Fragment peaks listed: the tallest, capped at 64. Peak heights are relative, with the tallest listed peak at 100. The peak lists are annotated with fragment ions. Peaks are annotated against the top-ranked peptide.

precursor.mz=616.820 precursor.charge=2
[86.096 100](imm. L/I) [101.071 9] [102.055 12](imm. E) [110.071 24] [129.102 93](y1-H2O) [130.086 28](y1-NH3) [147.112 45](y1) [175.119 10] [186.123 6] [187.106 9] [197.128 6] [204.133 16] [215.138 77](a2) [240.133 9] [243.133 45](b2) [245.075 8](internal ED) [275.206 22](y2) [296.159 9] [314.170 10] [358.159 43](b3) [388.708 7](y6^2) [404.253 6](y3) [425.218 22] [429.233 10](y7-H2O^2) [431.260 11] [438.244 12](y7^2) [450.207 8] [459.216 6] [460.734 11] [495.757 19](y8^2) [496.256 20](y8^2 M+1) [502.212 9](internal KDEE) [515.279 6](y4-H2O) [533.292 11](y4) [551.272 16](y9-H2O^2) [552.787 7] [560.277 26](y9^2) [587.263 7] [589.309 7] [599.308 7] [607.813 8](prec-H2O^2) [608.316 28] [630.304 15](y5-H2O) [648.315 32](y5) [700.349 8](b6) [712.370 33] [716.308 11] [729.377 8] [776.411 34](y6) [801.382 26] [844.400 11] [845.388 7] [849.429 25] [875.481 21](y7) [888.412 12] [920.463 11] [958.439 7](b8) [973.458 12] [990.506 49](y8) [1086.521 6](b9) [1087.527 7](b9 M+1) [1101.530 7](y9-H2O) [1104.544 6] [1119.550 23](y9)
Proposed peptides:
1. IEDVKDEEKK (prob. 99%)
Explained intensity: 69% | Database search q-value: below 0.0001 | From protein: NAD-dependent epimerase/dehydratase domain-containing protein (MEDL_32712, A0A8S3SEA7) | Location: 409-418 | Taxon: Mytilus edulis | Observed mass: 1231.625 Da | Order taken from the database: none

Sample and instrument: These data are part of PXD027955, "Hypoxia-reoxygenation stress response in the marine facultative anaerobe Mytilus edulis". Taxonomy: Mytilus edulis. Proteins were subjected to digestion with trypsin. Recorded on Q Exactive.